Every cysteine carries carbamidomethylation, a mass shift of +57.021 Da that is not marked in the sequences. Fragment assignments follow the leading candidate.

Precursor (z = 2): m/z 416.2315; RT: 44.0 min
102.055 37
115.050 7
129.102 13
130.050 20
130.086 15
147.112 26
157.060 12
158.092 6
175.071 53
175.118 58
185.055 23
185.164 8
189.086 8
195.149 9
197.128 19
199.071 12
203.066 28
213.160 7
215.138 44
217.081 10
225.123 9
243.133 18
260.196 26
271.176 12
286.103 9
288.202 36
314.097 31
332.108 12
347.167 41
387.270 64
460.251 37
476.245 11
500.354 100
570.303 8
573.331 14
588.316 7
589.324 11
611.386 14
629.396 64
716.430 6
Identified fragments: 102.055 (Imm-E), 158.092 (y1-NH3), 175.071 (a2), 175.118 (y1), 185.055 (b2-H2O), 185.164 (internal-LV-CO), 189.086 (internal-SE-CO), 199.071 (internal-SE-H2O), 203.066 (b2), 213.160 (internal-LV), 215.138 (internal-EL-CO), 217.081 (internal-SE), 225.123 (internal-EL-H2O), 243.133 (internal-EL), 271.176 (y2-NH3), 288.202 (y2), 314.097 (b3-H2O), 332.108 (b3), 387.270 (y3), 500.354 (y4), 611.386 (y5-H2O), 629.396 (y5), 716.430 (y6)
Best hit: DSELVLR
How sure: 99%
Intensity explained: 70%
Stretches of unproven order: none

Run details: The sample analysed here came from Marchantia polymorpha. Sample conditions: run type: fraction series; material: thallus with rhizoids; pooled conditions: Tak-1, Tak-2, Mpfer-1, Mpmri-1; extract: strong cation exchange fractionation; fraction: SCX fraction 5. The protease used was trypsin. Fragmentation by HCD; spectra measured on Q Exactive Plus.